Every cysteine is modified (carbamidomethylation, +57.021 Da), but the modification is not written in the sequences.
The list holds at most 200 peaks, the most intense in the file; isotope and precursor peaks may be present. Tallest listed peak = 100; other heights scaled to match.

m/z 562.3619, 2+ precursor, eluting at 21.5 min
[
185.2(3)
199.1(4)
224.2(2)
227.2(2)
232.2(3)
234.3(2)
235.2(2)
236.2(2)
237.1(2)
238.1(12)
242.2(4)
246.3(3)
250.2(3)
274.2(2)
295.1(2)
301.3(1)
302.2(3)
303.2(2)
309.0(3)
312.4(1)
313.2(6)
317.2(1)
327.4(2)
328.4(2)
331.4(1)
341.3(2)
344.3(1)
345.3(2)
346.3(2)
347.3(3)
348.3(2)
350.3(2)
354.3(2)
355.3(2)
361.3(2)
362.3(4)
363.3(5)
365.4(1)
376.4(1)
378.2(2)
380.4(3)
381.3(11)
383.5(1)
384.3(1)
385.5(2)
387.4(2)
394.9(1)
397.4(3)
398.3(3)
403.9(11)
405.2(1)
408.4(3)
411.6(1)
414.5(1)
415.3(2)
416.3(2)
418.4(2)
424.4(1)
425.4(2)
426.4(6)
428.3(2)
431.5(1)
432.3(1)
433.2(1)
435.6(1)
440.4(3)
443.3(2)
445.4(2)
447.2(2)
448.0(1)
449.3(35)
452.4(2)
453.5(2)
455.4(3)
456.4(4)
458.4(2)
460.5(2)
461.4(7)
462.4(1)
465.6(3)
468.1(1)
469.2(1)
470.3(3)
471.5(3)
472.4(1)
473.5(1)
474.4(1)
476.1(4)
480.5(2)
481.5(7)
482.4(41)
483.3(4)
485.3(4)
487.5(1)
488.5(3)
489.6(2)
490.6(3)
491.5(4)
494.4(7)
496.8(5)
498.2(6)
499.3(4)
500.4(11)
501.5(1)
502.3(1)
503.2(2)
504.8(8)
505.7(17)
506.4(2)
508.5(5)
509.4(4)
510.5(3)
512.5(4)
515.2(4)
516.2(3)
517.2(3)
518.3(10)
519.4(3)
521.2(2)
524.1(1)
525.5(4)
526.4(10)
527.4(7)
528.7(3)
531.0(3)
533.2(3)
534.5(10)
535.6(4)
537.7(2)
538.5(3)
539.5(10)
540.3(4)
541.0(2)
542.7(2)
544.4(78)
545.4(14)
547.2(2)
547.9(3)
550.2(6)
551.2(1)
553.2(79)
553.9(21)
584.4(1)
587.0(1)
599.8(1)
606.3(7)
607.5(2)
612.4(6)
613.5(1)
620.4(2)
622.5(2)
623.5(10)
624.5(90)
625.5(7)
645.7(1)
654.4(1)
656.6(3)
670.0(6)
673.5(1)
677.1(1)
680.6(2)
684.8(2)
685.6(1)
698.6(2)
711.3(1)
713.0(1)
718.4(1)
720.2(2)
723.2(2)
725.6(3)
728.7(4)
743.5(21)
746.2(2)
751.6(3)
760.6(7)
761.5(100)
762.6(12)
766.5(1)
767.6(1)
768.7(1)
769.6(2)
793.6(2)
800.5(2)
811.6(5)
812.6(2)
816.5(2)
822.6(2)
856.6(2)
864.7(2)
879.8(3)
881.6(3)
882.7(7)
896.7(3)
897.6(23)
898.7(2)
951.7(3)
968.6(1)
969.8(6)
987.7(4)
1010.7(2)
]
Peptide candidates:
1) LLK[+8.0142]HPTIASK[+8.0142] - high, 99%
Modifications: a heavy SILAC label on K3 and a heavy SILAC label on K10
Theoretical neutral mass: 1122.7096 Da
Explained intensity: 44%
From protein: Phosphoribosylformylglycinamidine synthase subunit PurL (purL, A6QFS7)
Organism: Staphylococcus aureus
Neutral mass: 1122.709 Da
Order not shown by the fragments: P5-T6
Peak labels: [(227.2, "b(2)"), (242.2, "y(2)"), (313.2, "y(3)"), (345.3, "b(3)-18"), (363.3, "b(3)"), (381.3, "y(7)(2+)"), (426.4, "y(4)"), (449.3, "y(8)(2+)"), (482.4, "b(4)-18"), (500.4, "b(4)"), (501.5, "b(4) isotope"), (553.2, "prec-18(2+)"), (624.5, "y(6)"), (625.5, "y(6) isotope"), (698.6, "b(6)"), (743.5, "y(7)-18"), (761.5, "y(7)"), (762.6, "y(7) isotope"), (811.6, "b(7)"), (812.6, "b(7) isotope"), (882.7, "b(8)"), (897.6, "y(8)"), (898.7, "y(8) isotope"), (951.7, "b(9)-18"), (969.8, "b(9)")]

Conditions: The specimen is from Staphylococcus aureus subsp. aureus str. Newman. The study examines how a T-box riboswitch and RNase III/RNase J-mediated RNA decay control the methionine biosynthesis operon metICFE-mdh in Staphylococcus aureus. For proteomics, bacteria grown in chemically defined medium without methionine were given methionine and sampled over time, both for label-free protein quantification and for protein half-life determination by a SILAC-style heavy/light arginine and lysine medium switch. Proteins were digested with trypsin. Peptide fragmentation: CID. Low-resolution MS/MS; allow 0.5 m/z on fragment masses.